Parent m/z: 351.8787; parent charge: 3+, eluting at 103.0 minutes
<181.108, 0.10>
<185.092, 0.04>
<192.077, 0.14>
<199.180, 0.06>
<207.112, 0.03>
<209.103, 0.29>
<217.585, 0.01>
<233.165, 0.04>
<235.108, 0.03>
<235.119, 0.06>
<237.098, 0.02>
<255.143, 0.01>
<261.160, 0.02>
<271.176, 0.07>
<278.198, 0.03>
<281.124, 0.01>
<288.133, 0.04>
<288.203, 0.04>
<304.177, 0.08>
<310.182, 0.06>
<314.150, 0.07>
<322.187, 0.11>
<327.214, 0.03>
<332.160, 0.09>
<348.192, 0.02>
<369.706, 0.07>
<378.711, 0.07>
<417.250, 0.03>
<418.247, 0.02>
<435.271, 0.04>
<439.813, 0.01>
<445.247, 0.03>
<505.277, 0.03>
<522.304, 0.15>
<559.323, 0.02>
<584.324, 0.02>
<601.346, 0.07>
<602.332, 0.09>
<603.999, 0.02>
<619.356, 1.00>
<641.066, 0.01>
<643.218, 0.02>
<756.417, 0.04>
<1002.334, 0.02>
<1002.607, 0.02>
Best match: ILAHPSFLR
Certainty: 99%
Not ruled out: -
PTMs: none
Elemental formula: C50H80N14O11
Bonds covered: 5 of 8
From protein: HD/PDEase domain-containing protein (CT1906, Q8KB83)
Location: 32-40
Protein's organism: Chlorobaculum tepidum
Assigned peaks: b6 619.356, int(AH) 209.103, y4 522.304, int(LAH) 322.187, int(AH-CO) 181.108, y5-NH3 602.332, int(PSF) 332.160, y6-H2O^2 369.706, b6-H2O 601.346, y2-NH3 271.176, y6^2 378.711, int(PSF-H2O) 314.150, int(HP) 235.119, a2 199.180, b6^2 310.182, int(PS) 185.092, int(FL-CO) 233.165, y2 288.203, b4 435.271, y6 756.417, int(SF-CO) 207.112, int(PSFL) 445.247, int(SF) 235.108, y4-NH3 505.277, int(FL) 261.160, y3-NH3 418.247, int(SFL) 348.192

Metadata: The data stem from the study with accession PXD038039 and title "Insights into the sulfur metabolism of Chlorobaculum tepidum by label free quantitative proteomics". The sample material stems from Chlorobaculum tepidum TLS. Experimental condition: material: whole cell lysate; time: 40 hours post incubation. The peptides result from digestion with trypsin. The fragmentation method was HCD.